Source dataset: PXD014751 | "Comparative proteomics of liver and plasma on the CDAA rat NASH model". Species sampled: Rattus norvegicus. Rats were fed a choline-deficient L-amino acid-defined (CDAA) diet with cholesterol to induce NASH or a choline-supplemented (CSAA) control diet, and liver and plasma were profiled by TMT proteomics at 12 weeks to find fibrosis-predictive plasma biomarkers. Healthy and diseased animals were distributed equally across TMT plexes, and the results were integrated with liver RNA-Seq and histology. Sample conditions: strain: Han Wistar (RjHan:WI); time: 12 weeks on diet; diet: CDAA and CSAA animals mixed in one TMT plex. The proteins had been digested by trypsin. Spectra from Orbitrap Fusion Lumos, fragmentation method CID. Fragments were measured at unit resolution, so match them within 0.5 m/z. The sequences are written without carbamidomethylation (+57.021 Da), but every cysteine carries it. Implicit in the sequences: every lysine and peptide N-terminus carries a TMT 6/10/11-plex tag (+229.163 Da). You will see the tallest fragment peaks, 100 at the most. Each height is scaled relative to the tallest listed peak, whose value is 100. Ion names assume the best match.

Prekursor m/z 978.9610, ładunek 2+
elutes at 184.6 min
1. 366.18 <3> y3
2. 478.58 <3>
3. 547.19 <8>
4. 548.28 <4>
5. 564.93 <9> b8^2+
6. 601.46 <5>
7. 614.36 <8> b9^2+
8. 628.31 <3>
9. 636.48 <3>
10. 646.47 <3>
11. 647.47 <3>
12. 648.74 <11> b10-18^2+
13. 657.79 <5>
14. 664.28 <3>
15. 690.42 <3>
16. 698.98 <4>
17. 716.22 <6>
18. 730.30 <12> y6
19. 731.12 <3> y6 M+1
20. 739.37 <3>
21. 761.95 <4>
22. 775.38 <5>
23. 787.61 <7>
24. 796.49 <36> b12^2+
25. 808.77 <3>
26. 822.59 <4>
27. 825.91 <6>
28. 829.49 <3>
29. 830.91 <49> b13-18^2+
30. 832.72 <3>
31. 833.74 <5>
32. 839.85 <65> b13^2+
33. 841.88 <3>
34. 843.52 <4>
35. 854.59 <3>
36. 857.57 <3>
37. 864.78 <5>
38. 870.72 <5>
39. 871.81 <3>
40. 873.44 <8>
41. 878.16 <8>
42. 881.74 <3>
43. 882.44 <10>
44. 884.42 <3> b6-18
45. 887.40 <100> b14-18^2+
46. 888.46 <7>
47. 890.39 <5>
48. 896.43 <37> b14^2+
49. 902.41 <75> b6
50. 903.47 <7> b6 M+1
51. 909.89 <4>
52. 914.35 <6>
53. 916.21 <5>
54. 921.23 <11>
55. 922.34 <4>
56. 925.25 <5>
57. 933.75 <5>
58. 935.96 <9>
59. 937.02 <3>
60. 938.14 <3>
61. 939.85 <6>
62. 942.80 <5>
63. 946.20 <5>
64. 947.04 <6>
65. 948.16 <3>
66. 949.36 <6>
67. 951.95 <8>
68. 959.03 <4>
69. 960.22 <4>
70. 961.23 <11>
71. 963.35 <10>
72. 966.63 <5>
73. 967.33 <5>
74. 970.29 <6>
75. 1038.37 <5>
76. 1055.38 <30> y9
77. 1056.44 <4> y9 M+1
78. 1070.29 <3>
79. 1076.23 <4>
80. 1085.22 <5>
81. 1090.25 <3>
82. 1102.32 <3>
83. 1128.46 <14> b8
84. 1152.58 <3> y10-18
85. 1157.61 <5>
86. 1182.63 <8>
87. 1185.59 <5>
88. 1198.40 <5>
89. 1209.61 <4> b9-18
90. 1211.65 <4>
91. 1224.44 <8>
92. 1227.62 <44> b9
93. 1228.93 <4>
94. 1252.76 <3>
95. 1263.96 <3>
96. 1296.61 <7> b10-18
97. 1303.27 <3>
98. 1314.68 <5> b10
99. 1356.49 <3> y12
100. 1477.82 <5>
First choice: FSHDADPEVSYNSIF (prob. 99%)
Modifications: only the fixed ones
Formula: C86[13C]4H126N19[15N]O29
Explained intensity: 58%
Backbone bonds with an ion: 8 of 14
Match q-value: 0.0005
Taxon: Rattus norvegicus
Neutral mass: 1955.907 Da
Residues the ladder does not order: F1-H3, D4-D6, P7-E8, Y11-N12